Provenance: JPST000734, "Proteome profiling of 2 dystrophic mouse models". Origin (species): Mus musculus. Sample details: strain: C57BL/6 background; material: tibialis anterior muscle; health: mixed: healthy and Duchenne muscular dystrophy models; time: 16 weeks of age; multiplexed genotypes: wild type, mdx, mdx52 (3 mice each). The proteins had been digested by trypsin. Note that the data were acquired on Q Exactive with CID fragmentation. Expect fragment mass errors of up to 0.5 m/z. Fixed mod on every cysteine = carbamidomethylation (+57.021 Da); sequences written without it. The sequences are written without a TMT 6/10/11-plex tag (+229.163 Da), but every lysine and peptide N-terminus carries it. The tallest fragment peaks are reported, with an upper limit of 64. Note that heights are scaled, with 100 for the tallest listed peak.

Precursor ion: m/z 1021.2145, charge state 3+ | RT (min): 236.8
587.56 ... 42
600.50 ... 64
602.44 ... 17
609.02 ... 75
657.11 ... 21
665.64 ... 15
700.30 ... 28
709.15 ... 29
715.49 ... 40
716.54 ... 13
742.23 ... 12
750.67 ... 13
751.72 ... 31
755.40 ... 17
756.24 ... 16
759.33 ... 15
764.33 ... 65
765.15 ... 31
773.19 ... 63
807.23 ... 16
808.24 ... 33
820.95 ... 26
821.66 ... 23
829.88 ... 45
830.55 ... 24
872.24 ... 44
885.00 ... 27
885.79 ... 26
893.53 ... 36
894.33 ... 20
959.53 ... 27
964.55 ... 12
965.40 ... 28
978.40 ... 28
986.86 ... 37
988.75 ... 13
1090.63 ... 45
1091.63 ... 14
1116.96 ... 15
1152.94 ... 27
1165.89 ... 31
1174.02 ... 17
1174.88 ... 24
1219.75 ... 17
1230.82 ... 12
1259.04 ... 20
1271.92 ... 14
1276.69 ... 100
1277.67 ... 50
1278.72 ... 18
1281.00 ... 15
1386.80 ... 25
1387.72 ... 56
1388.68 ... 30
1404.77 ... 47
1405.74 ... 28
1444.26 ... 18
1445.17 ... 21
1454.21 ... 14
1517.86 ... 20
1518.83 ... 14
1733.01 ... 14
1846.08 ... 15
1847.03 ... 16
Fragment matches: y14(2+) 988.75 | y18(2+) 1174.02 | b7 773.19 | b23(2+) 1444.26 | b7-18 755.40 | b22-18(2+) 1386.80
Call: GAAEGTGAELSMCYQKALLSHRPR (0.25)
Precursor neutral mass: 3060.622 Da